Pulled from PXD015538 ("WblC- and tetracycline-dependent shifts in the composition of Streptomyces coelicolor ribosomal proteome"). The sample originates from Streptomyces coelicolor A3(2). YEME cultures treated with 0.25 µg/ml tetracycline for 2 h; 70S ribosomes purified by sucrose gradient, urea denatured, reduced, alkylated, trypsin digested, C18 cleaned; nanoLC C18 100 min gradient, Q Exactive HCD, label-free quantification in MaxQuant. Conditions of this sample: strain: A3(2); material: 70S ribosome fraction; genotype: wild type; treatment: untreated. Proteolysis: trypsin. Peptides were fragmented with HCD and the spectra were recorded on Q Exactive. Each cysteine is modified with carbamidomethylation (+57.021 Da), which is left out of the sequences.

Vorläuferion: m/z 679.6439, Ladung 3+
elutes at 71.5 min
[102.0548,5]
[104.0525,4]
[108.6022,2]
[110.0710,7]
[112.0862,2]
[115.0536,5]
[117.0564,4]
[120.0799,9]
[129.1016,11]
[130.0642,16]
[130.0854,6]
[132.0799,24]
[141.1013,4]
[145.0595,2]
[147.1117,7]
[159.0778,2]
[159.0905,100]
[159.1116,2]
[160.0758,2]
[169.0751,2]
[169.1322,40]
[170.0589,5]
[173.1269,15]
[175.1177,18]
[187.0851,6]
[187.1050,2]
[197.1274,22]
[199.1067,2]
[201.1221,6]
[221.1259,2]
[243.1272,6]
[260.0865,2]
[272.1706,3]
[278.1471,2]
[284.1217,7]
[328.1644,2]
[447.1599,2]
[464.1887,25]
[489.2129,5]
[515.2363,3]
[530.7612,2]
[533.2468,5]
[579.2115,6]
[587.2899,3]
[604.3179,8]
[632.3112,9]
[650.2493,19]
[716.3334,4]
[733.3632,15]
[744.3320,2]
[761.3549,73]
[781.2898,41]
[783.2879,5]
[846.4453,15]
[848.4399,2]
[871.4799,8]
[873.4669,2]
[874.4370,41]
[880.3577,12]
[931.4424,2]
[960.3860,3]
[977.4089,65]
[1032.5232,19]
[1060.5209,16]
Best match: RMTGSVELWPVMADCER
Estimated probability: 99%
Other candidates: -
Modified residues: only the fixed ones; Formula: C85H137N25O27S3; Monoisotopic mass: 2035.9278 Da; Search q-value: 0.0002; Protein: Tetratricopeptide repeat protein (SCO1790, Q9S210); Residues: 57-73; Taxon: Streptomyces coelicolor; Precursor neutral mass: 2035.910 Da; Order taken from the database: R1-S5, C15-E16
Peaks accounted for:
imm. W: 159.0905
b7: 761.3549
y8: 977.4089
b8: 874.4370
y6: 781.2898
internal-PV-CO: 169.1322
y3: 464.1887
internal-PV: 197.1274
y5: 650.2493
a9: 1032.5232
y1: 175.1177
b9: 1060.5209
a8: 846.4453
a7: 733.3632
y7: 880.3577
b6: 632.3112
a6: 604.3179
y4: 579.2115
y8++: 489.2129
imm. E: 102.0548
b5: 533.2468
imm. M: 104.0525
y8-NH3: 960.3860
b5-H2O: 515.2363
internal-SV-CO: 159.1116
imm. R-NH3: 112.0862
b7-NH3: 744.3320
internal-PVM: 328.1644
y3-NH3: 447.1599
internal-GS: 145.0595
b9++: 530.7612
internal-SV: 187.1050